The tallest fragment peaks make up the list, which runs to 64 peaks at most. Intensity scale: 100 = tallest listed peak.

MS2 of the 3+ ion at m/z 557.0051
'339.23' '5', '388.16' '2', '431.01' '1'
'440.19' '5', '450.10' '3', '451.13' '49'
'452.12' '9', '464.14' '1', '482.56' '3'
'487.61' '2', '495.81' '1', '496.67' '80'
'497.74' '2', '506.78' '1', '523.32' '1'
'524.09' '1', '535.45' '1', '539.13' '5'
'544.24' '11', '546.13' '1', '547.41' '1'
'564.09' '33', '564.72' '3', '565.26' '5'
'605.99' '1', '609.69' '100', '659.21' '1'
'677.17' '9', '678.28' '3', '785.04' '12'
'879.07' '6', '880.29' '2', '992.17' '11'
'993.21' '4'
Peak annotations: y1 (451.13); y2 (564.09); y3 (677.17); y3++ (339.23); b6 (879.07); b6++ (440.19); b7 (992.17); b7++ (496.67); b9++ (609.69); b7-H2O++ (487.61); b8-H2O++ (544.24); y1 M+1 (452.12); y3 M+1 (678.28); b7 M+1 (993.21)
Call: [TMTpro]-DSVGTDIILK[TMTpro]
Certainty: very strong, 99%
Next best: none
Modifications: a TMTpro tag on the N-terminus and a TMTpro tag on K10
Error: -1.2 ppm
Matched intensity: 87%
Bonds covered: 4 of 9
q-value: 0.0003
Residues the ladder does not order: D1-D6

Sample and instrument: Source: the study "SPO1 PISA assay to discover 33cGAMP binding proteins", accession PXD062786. The material is from Bacillus phage SPO1. The study asks which proteins in Bacillus phage SPO1-infected cell lysate bind the bacterial immune signal 3′3′-cGAMP, as part of discovering the anti-CBASS protein Acb4. Lysates were incubated with buffer, 3′3′-cGAMP or 3′3′-cGG, heated across a temperature gradient, and the soluble proteins were compared by TMT-multiplexed proteome integral solubility alteration (PISA) proteomics. Recorded for this sample: material: phage-infected cell lysate; extract: soluble protein after heat treatment (PISA); multiplexed conditions: buffer control, 3′3′-cGAMP 200 µM, 3′3′-cGG 200 µM; heat gradient 48–58 °C. The digest was prepared with trypsin. Acquired on Orbitrap Eclipse with CID. Fragment tolerance: 0.5 m/z.